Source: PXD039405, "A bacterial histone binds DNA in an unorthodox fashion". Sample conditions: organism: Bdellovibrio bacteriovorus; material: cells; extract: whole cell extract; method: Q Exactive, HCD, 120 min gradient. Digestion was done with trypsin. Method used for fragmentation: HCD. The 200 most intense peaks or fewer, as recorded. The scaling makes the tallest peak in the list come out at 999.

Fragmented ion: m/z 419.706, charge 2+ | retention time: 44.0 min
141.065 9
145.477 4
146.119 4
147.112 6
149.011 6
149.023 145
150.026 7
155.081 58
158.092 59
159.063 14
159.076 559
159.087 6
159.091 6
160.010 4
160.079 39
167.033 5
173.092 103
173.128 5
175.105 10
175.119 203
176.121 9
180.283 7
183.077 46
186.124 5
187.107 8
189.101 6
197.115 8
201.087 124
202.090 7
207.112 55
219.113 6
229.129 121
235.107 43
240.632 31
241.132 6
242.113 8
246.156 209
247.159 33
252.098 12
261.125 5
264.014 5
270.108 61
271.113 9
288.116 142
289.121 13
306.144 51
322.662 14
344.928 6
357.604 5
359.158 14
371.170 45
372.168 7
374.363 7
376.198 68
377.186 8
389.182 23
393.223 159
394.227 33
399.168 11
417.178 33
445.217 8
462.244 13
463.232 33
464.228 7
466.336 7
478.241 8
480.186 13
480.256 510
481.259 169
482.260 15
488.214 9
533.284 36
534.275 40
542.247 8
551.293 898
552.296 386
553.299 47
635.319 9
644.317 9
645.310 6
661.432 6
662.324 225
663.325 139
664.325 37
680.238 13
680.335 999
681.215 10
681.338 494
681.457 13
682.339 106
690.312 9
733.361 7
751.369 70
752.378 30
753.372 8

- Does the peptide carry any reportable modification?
  Nope.

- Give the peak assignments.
  141.065	b2-H2O
158.092	y1-NH3
159.076	b2
173.092	internal AE-CO
175.119	y1
176.121	y1 13C
183.077	internal AE-H2O
201.087	internal AE
202.090	internal AE 13C
207.112	internal SF-CO
219.113	internal FA
229.129	y2-NH3
235.107	internal SF
240.632	y4 2+
241.132	y4 2+ 13C
246.156	y2
247.159	y2 13C
270.108	b3-H2O
271.113	b3-H2O 13C
288.116	b3
289.121	b3 13C
306.144	internal ASF
359.158	b4
376.198	y3-NH3
393.223	y3
394.227	y3 13C
462.244	y4-H2O
463.232	y4-NH3
480.256	y4
481.259	y4 13C
482.260	y4 13C2
533.284	y5-H2O
551.293	y5
552.296	y5 13C
553.299	y5 13C2
662.324	y6-H2O
663.325	y6-H2O 13C
664.325	y6-H2O 13C2
680.335	y6
681.338	y6 13C
682.339	y6 13C2
733.361	y7-H2O
751.369	y7
752.378	y7 13C

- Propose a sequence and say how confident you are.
  SAEASFAR
ID confidence: 0.99
Lower-ranked matches: none found

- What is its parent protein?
  Putative methyl accepting chemotaxis protein (Bd1340, Q6MNB9, Bdellovibrio bacteriovorus), residues 178 to 185.